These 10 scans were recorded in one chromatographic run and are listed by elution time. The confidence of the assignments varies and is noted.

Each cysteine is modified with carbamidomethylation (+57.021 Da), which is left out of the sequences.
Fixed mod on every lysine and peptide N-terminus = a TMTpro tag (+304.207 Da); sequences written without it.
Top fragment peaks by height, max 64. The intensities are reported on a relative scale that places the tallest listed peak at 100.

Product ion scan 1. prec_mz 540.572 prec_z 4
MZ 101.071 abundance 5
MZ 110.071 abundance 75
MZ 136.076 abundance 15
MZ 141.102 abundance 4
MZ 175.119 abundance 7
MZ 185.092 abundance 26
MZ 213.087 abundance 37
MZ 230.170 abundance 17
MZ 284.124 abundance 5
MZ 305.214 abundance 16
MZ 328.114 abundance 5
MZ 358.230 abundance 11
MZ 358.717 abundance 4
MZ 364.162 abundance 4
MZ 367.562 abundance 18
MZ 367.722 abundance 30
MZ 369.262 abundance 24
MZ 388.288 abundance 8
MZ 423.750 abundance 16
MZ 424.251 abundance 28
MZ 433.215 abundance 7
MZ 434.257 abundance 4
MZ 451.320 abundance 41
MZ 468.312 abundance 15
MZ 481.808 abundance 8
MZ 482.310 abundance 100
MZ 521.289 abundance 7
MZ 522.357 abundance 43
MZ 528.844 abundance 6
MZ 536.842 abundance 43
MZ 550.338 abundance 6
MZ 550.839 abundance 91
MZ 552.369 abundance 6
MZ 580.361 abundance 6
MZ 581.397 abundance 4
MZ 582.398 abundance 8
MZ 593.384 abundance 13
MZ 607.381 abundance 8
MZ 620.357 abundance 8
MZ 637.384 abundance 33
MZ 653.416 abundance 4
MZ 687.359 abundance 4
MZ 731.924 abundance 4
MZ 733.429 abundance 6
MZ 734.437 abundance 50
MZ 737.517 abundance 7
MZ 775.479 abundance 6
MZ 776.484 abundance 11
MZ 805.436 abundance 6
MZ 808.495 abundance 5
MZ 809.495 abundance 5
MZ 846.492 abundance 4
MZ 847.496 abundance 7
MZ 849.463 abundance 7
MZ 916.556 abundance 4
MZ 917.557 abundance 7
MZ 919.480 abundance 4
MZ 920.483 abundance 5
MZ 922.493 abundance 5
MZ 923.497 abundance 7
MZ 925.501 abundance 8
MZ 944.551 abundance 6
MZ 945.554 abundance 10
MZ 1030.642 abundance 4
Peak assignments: y1 451.320; y2 522.357; y3 637.384; y4 734.437; y4(2+) 367.722; y5 849.463; b1 737.517; b1(2+) 369.262; b3(2+) 482.310; b4(2+) 550.839; b4(3+) 367.562; b5(2+) 607.381; y3-NH3 620.357; y4-H2O(2+) 358.717; int(PD-CO) 185.092; int(PD) 213.087; int(PDA) 284.124; int(DPD) 328.114; int(PEH) 364.162; immonium H 110.071; intact tag 305.214
Sequence: KPEHIPDPDAK
Assignment confidence: 0.99
Bond coverage: 9 of 10 | From protein: Calreticulin (Calr, P14211) | Residues: 238-248 | Species: Mus musculus | Residues whose order the peaks leave open: P2-E3

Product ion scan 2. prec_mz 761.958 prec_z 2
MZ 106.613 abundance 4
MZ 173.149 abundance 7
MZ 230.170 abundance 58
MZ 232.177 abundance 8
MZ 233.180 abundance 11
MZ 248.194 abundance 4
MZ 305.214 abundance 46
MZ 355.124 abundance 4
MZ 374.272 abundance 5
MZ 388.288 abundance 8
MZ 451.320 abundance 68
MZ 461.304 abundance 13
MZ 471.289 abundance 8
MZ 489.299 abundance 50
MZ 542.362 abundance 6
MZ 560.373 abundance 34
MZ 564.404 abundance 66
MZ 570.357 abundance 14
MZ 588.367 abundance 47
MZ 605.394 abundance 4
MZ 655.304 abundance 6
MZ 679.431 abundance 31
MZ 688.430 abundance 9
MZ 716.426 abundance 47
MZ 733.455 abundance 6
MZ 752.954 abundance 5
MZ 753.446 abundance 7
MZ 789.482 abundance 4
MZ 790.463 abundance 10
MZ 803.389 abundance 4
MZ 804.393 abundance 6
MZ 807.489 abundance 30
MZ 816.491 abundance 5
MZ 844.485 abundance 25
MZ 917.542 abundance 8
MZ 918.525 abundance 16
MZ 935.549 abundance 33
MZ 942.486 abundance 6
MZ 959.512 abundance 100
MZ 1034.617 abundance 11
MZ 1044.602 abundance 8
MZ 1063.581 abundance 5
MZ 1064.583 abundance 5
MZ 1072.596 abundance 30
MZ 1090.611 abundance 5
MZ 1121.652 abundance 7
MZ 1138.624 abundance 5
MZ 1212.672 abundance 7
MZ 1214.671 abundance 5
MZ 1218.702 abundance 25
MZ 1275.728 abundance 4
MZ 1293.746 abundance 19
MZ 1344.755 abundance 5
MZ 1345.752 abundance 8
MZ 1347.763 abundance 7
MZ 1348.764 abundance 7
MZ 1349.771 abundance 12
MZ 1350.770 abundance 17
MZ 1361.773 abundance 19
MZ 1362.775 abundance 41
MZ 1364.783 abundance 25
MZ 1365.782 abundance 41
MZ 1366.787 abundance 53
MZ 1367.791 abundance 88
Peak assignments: y1 451.320; y2 564.404; y3 679.431; y4 807.489; y5 935.549; y6 1034.617; y7 1121.652; b2 489.299; b3 588.367; b4 716.426; b5 844.485; b6 959.512; b7 1072.596; y4-H2O 789.482; y4-NH3 790.463; y5-H2O 917.542; y5-NH3 918.525; b2-H2O 471.289; b3-H2O 570.357; b6-NH3 942.486; a1 374.272; a2 461.304; a3 560.373; a4 688.430; a5 816.491; a7 1044.602; prec-H2O(2+) 752.954; prec-NH3(2+) 753.446; intact tag 305.214
Sequence: PSVQQDIK
Assignment confidence: 0.99
Bond coverage: 7 of 7 | From protein: Endoplasmic reticulum chaperone BiP (Hspa5, P20029) | Residues: 107-114 | Species: Mus musculus | Residues whose order the peaks leave open: none

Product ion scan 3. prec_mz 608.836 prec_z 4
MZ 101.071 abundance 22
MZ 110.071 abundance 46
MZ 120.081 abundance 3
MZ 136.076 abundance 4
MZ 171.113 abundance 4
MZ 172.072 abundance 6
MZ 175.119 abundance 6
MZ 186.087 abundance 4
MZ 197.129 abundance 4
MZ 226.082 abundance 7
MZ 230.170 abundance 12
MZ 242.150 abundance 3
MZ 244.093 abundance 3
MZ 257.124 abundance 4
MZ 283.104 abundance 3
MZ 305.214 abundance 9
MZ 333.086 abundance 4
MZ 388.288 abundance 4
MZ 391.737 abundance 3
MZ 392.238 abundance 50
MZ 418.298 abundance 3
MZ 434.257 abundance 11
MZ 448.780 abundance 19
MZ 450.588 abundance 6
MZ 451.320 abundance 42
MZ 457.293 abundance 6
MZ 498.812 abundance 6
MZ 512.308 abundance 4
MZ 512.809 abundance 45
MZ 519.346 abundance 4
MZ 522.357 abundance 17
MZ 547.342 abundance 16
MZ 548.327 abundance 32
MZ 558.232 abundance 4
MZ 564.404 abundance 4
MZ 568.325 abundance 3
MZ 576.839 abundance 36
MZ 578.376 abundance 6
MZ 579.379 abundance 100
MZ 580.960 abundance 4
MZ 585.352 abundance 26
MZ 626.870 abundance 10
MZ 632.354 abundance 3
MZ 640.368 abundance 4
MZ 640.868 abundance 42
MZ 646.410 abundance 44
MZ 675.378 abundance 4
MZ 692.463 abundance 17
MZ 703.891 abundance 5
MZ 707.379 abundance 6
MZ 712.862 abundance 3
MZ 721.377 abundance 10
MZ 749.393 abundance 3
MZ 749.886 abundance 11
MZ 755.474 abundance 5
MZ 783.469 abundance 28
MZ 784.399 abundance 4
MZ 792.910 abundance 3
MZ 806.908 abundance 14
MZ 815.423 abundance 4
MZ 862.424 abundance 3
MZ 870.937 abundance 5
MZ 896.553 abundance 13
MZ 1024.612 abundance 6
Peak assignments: y1 451.320; y2 522.357; y3 579.379; y4 692.463; b1 434.257; b2 547.342; b3 646.410; b4 783.469; b4(2+) 392.238; b5 896.553; b5(2+) 448.780; b6 1024.612; b6(2+) 512.809; b7(2+) 548.327; b8(2+) 576.839; b9(2+) 640.868; b11(2+) 749.393; b12(2+) 806.908; b13(2+) 870.937; b8-NH3(2+) 568.325; b9-NH3(2+) 632.354; b13-NH3(2+) 862.424; a2 519.346; a4 755.474; int(IG) 171.113; int(GQ) 186.087; int(LQ) 242.150; int(N(deam)Q) 244.093; int(QAG) 257.124; int(CGN(deam)) 333.086; immonium Q 101.071; immonium H 110.071; intact tag 305.214
Sequence: EIVHLQAGQCGN(deam)QIGAK
Assignment confidence: 0.70
Not ruled out: EIVHLQAGQ(deam)CGNQIGAK 0.15; something else 0.15

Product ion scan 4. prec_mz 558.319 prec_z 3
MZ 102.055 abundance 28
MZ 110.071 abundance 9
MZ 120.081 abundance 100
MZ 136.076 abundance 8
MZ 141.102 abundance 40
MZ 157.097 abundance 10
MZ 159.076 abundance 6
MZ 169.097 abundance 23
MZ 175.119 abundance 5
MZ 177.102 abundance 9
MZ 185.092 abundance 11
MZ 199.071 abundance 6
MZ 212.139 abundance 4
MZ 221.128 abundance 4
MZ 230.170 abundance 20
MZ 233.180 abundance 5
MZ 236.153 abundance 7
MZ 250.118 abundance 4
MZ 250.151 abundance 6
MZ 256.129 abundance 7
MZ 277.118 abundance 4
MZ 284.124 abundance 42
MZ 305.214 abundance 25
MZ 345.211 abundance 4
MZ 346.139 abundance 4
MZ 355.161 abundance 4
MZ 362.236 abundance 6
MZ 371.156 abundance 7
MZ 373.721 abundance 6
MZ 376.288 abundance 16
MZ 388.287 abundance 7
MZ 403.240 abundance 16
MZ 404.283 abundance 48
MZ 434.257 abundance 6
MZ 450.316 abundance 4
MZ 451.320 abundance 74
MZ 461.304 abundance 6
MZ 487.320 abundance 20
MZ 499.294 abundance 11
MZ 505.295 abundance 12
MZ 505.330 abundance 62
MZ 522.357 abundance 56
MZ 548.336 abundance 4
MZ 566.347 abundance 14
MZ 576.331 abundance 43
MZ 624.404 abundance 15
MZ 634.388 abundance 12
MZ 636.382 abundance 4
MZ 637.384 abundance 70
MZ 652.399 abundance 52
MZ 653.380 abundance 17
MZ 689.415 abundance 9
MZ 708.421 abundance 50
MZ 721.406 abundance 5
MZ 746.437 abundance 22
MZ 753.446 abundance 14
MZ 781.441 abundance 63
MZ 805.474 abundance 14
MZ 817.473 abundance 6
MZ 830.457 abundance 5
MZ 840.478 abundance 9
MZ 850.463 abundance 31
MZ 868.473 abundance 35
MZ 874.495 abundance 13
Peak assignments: y1 451.320; y2 522.357; y3 637.384; y4 708.421; y5 805.474; y5(2+) 403.240; b1 404.283; b2 505.330; b3 652.399; b4 781.441; b5 868.473; y6-H2O 874.495; b2-H2O 487.320; b3-H2O 634.388; b5-H2O 850.463; a1 376.288; a3 624.404; a4 753.446; a5 840.478; int(PA-CO) 141.102; int(SP-CO) 157.097; int(PA) 169.097; int(SP) 185.092; int(SPA) 256.129; int(FE) 277.118; int(PAD) 284.124; int(PADA) 355.161; int(SPAD) 371.156; immonium E 102.055; immonium F 120.081; intact tag 305.214
Sequence: VTFESPADAK
Assignment confidence: 0.99
Bond coverage: 9 of 9 | Residues whose order the peaks leave open: none

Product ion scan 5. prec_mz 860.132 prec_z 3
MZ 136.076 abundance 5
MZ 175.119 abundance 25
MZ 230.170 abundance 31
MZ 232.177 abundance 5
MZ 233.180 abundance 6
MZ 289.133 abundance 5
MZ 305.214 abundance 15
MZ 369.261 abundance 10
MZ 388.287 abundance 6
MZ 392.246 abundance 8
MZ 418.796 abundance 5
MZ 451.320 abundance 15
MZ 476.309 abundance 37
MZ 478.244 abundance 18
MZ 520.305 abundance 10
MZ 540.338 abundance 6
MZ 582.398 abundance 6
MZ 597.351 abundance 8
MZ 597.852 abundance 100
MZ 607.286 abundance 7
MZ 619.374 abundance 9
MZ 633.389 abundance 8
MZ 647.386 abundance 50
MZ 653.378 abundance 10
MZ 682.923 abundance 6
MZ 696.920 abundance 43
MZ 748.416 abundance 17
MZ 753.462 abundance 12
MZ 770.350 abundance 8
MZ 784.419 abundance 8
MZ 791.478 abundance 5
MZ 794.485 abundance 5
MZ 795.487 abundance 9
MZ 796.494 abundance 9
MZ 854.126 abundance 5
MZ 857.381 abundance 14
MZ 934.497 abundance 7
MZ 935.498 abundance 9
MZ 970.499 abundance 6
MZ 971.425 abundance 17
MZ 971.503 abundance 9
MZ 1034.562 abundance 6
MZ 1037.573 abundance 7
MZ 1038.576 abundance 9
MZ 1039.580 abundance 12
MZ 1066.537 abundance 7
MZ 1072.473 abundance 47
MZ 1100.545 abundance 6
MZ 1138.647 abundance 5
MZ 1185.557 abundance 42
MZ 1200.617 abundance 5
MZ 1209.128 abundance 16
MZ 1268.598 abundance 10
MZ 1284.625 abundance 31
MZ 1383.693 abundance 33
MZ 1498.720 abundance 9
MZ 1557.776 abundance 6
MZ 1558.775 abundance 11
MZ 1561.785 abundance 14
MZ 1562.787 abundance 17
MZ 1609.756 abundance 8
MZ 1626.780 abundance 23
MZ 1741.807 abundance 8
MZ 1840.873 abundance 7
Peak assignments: y1 175.119; y4 478.244; y5 607.286; y6 770.350; y7 857.381; y8 971.425; y9 1072.473; y10 1185.557; y11 1284.625; y12 1383.693; y13 1498.720; y14 1626.780; y15 1741.807; y16 1840.873; b1(2+) 369.261; b2(2+) 418.796; b3(2+) 476.309; b4(2+) 540.338; b5(2+) 597.852; b6(2+) 647.386; b7(2+) 696.920; b8(2+) 753.462; y2-NH3 289.133; y14-NH3 1609.756; prec-NH3(3+) 854.126; immonium Y 136.076; intact tag 305.214
Sequence: KVDQDVVITNSYETAMR isolated at M+1
Assignment confidence: 0.99
Bond coverage: 14 of 16 | From protein: Nipped-B-like protein (Nipbl, Q6KCD5) | Residues: 1514-1530 | Species: Mus musculus | Residues whose order the peaks leave open: T14-M16

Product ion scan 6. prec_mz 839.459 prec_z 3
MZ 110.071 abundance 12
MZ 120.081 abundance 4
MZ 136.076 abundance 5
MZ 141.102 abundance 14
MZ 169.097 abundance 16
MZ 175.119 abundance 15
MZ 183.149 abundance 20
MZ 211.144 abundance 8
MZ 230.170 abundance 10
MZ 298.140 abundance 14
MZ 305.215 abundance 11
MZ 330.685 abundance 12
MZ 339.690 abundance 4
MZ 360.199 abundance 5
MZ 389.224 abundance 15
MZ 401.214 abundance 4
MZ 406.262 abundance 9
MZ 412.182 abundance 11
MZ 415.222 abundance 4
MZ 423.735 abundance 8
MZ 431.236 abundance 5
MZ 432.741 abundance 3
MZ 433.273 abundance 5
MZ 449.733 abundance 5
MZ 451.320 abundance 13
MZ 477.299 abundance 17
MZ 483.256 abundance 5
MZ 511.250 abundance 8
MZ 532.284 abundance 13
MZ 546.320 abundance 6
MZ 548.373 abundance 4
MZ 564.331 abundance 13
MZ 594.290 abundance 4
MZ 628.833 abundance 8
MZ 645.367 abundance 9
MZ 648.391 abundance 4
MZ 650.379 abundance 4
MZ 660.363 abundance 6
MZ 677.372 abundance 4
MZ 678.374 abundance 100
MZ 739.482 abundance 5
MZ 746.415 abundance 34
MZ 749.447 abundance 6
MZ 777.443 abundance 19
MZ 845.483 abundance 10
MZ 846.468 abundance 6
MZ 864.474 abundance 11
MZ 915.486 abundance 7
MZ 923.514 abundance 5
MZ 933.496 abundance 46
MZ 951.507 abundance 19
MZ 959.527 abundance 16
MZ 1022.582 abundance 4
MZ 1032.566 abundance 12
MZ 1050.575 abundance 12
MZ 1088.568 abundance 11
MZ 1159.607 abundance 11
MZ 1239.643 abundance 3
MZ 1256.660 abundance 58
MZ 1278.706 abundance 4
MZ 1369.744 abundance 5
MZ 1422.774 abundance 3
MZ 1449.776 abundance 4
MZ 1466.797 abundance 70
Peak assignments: y1 175.119; y3 360.199; y4 431.236; y5 532.284; y6 645.367; y7 746.415; y8 845.483; y9 959.527; y10 1088.568; y11 1159.607; y12 1256.660; y12(2+) 628.833; y13 1369.744; y14 1466.797; b1 406.262; b2 477.299; b3 564.331; b4 678.374; b5 777.443; b6 864.474; b7 951.507; b8 1050.575; y12-NH3 1239.643; y14-NH3 1449.776; b3-H2O 546.320; b4-H2O 660.363; b6-H2O 846.468; b7-H2O 933.496; b8-H2O 1032.566; a4 650.379; a5 749.447; a7 923.514; a8 1022.582; int(PA-CO) 141.102; int(PA) 169.097; int(PL-CO) 183.149; int(PL) 211.144; int(PAE) 298.140; int(PAEN) 412.182; int(PAENV) 511.250; intact tag 305.215
Sequence: TASNVSSVPLPAENVTITAGQR
Assignment confidence: 0.99
Bond coverage: 20 of 21 | Residues whose order the peaks leave open: G20-Q21

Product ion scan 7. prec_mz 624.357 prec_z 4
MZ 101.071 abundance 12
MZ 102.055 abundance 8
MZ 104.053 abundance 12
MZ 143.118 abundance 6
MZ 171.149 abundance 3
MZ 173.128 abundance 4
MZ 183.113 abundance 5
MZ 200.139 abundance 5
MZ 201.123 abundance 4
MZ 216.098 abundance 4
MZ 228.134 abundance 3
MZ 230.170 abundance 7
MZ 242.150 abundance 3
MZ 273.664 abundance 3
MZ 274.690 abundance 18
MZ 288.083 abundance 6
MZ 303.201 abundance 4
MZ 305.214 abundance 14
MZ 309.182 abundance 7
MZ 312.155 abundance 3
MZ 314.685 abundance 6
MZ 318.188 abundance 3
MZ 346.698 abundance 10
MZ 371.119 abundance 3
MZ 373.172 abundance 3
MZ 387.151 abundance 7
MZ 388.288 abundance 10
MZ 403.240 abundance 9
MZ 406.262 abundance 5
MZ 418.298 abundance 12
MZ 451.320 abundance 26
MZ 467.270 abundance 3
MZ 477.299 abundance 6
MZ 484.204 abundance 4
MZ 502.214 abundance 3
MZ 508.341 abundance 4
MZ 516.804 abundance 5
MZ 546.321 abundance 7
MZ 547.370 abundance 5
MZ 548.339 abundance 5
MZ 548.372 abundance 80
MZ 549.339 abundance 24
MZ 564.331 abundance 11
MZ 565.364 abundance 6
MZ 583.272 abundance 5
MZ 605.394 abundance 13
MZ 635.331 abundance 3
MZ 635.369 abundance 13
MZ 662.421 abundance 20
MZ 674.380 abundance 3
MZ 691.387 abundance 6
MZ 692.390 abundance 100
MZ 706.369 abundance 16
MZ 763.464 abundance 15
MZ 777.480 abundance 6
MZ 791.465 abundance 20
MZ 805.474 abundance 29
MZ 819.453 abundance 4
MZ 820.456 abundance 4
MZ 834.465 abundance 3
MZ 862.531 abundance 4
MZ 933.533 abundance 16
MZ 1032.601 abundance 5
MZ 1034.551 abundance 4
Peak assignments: y1 451.320; y2 548.372; y2(2+) 274.690; y3 662.421; y4 763.464; y5 862.531; b1 406.262; b2 477.299; b3 564.331; b4 635.369; b5 692.390; b6 805.474; b7 933.533; b8 1032.601; b3-H2O 546.321; b5-H2O 674.380; a6 777.480; int(TV-CO) 173.128; int(TV-H2O) 183.113; int(QV-CO) 200.139; int(TV) 201.123; int(TN) 216.098; int(QV) 228.134; int(IQ) 242.150; int(GDD) 288.083; int(VGDD) 387.151; immonium Q 101.071; intact tag 305.214
Sequence: TASAGIQVVGDDLTVTNPK
Assignment confidence: 0.99
Bond coverage: 13 of 18 | From protein: Alpha-enolase (Eno1, P17182) | Residues: 308-326 | Species: Mus musculus | Residues whose order the peaks leave open: V9-T14

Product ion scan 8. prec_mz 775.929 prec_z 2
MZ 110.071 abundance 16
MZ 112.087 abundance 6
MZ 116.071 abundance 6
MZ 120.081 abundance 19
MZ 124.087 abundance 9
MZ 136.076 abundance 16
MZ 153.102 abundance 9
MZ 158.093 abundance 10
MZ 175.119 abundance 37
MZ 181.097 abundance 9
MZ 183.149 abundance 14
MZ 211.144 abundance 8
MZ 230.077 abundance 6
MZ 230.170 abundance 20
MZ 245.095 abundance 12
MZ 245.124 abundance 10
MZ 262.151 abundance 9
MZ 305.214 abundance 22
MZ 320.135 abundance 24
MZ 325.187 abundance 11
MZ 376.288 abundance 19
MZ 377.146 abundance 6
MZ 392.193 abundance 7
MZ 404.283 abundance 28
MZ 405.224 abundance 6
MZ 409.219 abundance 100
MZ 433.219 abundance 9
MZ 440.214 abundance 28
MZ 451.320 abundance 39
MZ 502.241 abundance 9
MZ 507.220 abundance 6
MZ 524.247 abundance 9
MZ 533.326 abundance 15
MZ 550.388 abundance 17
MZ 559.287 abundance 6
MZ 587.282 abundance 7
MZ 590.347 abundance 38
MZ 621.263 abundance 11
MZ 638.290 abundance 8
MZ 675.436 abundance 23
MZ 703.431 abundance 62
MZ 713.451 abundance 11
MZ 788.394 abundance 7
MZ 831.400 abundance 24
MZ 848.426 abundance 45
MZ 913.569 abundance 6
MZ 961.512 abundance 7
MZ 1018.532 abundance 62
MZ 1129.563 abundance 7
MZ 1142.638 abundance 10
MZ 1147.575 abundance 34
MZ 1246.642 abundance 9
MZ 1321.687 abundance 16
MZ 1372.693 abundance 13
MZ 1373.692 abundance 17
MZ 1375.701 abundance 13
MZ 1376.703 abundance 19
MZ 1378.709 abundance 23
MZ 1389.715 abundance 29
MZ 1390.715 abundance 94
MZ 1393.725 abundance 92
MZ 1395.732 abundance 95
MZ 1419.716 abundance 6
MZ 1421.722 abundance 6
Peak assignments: y1 175.119; y2 262.151; y3 409.219; y4 524.247; y5 638.290; y7 848.426; y8 961.512; y9 1018.532; y10 1147.575; b1 404.283; b2 533.326; b3 590.347; b4 703.431; b6 913.569; b8 1142.638; y1-NH3 158.093; y2-NH3 245.124; y3-NH3 392.193; y4-NH3 507.220; y5-NH3 621.263; y7-NH3 831.400; y10-H2O 1129.563; a1 376.288; a4 675.436; int(LP-CO) 183.149; int(LP) 211.144; int(ND) 230.077; int(PIN) 325.187; int(NDF) 377.146; int(PIND) 440.214; int(PINDF) 587.282; immonium R-NH3 112.087; immonium F 120.081; intact tag 305.214
Sequence: VEGLPINDFSR
Assignment confidence: 0.99
Bond coverage: 9 of 10 | From protein: Malate dehydrogenase, cytoplasmic (Mdh1, P14152) | Residues: 300-310 | Species: Mus musculus | Residues whose order the peaks leave open: P5-I6

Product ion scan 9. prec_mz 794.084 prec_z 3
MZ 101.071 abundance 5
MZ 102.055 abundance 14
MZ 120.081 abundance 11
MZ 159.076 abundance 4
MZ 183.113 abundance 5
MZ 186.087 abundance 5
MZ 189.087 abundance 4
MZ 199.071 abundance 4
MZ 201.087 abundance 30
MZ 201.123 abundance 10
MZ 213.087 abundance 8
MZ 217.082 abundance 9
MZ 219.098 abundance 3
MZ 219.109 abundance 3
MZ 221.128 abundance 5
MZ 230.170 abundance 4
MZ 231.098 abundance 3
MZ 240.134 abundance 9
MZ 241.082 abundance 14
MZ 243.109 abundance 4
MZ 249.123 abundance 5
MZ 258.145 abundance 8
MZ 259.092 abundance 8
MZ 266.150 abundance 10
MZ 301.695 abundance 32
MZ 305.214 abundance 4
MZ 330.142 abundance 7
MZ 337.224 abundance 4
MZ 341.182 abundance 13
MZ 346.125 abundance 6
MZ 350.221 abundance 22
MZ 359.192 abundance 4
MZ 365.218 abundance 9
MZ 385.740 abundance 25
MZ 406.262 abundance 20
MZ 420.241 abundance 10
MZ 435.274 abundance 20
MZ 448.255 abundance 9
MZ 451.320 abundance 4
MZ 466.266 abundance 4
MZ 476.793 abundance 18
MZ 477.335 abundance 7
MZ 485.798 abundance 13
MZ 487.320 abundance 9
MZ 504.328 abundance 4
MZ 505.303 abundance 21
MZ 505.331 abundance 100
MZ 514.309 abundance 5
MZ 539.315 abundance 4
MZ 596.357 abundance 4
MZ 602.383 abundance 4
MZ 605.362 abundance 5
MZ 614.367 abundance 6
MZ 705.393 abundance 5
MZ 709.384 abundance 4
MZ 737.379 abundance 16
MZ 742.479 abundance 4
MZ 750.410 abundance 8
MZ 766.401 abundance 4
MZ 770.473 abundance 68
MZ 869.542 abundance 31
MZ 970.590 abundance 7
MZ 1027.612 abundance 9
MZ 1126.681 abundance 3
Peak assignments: y2 219.098; b1 406.262; b2 505.331; b3 602.383; b5 770.473; b6 869.542; b7 970.590; b8 1027.612; b9 1126.681; y2-H2O 201.087; b2-H2O 487.320; a2 477.335; a5 742.479; int(TG) 159.076; int(VT-H2O) 183.113; int(GQ) 186.087; int(SE-CO) 189.087; int(SE-H2O) 199.071; int(VT) 201.123; int(SE) 217.082; int(TF-CO) 221.128; int(EE-CO) 231.098; int(VTG-H2O) 240.134; int(EE-H2O) 241.082; int(GGQ) 243.109; int(TF) 249.123; int(VTG) 258.145; int(EE) 259.092; int(PPA) 266.150; int(SGGQ) 330.142; int(SEE) 346.125; int(TGVT) 359.192; int(VPPA) 365.218; int(PPAVT) 466.266; immonium Q 101.071; immonium E 102.055; immonium F 120.081; intact tag 305.214
Sequence: TVPPAVTGVTFLSGGQSEEEA
Assignment confidence: 0.90
Bond coverage: 9 of 20 | From protein: Fructose-bisphosphate aldolase A (Aldoa, P05064) | Residues: 260-280 | Species: Mus musculus | Residues whose order the peaks leave open: P4-A5, T10-E19, E20-A21

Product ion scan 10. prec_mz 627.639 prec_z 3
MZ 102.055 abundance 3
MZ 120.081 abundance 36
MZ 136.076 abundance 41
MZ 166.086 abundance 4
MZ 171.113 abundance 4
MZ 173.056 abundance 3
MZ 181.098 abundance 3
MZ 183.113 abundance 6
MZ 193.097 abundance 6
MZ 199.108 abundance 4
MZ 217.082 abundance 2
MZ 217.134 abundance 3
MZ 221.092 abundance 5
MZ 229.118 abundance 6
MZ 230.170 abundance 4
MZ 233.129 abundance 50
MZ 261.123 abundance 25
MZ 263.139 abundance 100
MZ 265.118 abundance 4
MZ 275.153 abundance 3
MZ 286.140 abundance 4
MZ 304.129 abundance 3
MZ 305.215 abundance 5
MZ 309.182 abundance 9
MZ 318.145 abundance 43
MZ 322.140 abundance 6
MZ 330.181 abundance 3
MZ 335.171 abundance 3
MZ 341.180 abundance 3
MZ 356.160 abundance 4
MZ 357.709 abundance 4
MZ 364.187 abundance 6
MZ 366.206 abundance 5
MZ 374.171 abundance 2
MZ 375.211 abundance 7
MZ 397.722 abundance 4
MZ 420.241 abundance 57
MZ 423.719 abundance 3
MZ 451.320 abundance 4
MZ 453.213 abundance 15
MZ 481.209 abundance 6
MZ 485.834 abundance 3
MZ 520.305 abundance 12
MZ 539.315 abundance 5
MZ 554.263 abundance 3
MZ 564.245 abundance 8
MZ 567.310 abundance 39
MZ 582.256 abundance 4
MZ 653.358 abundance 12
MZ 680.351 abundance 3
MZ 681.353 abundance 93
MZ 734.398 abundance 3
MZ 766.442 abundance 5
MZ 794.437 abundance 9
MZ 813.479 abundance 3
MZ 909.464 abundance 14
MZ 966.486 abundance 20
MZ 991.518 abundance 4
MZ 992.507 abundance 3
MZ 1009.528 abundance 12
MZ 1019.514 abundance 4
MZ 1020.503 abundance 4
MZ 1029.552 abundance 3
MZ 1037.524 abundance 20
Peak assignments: y1 166.086; y2 263.139; y3 364.187; b1 420.241; b2 567.310; b3 681.353; b4 794.437; b5 909.464; b6 966.486; b7 1037.524; b7-H2O 1019.514; b7-NH3 1020.503; a2 539.315; a3 653.358; a4 766.442; a7 1009.528; int(TP-CO) 171.113; int(DG) 173.056; int(TP-H2O) 181.098; int(YG-CO) 193.097; int(TP) 199.108; int(YG) 221.092; int(LD) 229.118; int(PY-CO) 233.129; int(PY) 261.123; int(YT) 265.118; int(LDG) 286.140; int(GYT-H2O) 304.129; int(PYG) 318.145; int(GYT) 322.140; int(PYGY) 481.209; int(PYGYT) 582.256; immonium F 120.081; immonium Y 136.076; intact tag 305.215
Sequence: DFNLDGAPYGYTPF
Assignment confidence: 0.99
Bond coverage: 10 of 13 | From protein: UDP-glucose:glycoprotein glucosyltransferase 1 (Uggt1, Q6P5E4) | Residues: 1372-1385 | Species: Mus musculus | Residues whose order the peaks leave open: P8-Y11

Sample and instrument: Species: Mus musculus. Experimental condition: material: hematopoietic progenitor cells; extract: total proteome; mixed genotypes: Csnk1a1 wild type, heterozygous floxed, haploinsufficient, E98V mutant; fraction: 28. The protease used was trypsin. For these measurements the instrument was Orbitrap Exploris 480 and fragmentation was done by HCD.